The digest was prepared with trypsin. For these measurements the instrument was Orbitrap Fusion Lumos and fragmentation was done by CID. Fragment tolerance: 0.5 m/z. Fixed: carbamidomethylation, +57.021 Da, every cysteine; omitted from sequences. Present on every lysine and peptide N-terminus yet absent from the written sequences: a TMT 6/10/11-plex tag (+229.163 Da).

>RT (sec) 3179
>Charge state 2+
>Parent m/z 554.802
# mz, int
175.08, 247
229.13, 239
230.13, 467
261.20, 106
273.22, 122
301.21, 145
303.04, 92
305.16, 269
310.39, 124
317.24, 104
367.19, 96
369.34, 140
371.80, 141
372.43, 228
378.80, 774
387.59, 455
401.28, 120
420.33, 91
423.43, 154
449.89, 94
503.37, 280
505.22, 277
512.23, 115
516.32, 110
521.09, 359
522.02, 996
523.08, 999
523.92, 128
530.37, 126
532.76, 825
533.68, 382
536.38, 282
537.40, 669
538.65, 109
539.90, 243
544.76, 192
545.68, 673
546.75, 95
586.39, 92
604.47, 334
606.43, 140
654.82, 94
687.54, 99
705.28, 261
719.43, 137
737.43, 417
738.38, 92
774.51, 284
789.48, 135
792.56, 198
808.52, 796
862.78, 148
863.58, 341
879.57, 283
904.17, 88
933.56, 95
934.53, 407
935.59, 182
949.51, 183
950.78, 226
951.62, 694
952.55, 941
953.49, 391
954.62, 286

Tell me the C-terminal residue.
The residue is arginine (R).

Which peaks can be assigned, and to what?
* 175.08 = y1 +R
* 317.24 = y3 +AA
* 505.22 = y5 +TS
* 606.43 = y6 +T
* 737.43 = y7 +M
* 369.34 = y7 2+
* 808.52 = y8 +A
* 301.21 = b1 +A
* 372.43 = b2 +A
* 503.37 = b3 +M
* 604.47 = b4 +T
* 705.28 = b5 +T
* 792.56 = b6 +S
* 863.58 = b7 +A
* 934.53 = b8 +A
* 229.13 = y2-NH3
* 719.43 = y7-H2O
* 586.39 = b4-H2O
* 687.54 = b5-H2O
* 774.51 = b6-H2O
* 273.22 = a1
* 545.68 = precursor-H2O 2+
* 738.38 = y7 isotope
* 935.59 = b8 isotope

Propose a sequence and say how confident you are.
AAMTTSAAR
Probability: 0.99

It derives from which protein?
Dihydroxy-acid dehydratase (ilvD, Q31QL1), residues 598 to 606.

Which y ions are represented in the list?
y1, y3, y5, y6, y7 and y8.

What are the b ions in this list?
b1, b2, b3, b4, b5, b6, b7 and b8.

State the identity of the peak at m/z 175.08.
The annotation at m/z 175.08 is y1, which stands for the last residue (R), charge 1+.